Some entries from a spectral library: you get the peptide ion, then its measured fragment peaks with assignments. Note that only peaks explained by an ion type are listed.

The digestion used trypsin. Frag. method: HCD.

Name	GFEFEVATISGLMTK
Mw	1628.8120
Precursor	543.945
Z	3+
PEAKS
120.080, int 93 [immonium F] | 129.101, int 14 [y1-H2O] | 130.085, int 4 [y1-NH3] | 147.111, int 14 [y1] |
177.101, int 100 [a2] | 205.097, int 30 [b2] | 230.149, int 9 [y2-H2O] | 240.133, int 4 [internal-ISG-H2O] |
248.159, int 37 [y2] | 258.143, int 27 [internal-ISG] | 334.138, int 15 [b3] | 376.184, int 5 [internal-FEV] |
379.199, int 26 [y3] | 388.149, int 10 [internal-EFE-H2O] | 406.160, int 5 [internal-EFE] | 492.284, int 8 [y4] |
549.301, int 23 [y5] | 636.335, int 70 [y6] | 749.418, int 15 [y7] | 850.467, int 10 [y8] |
921.505, int 11 [y9]
//
Assignment confidence: very strong, 99%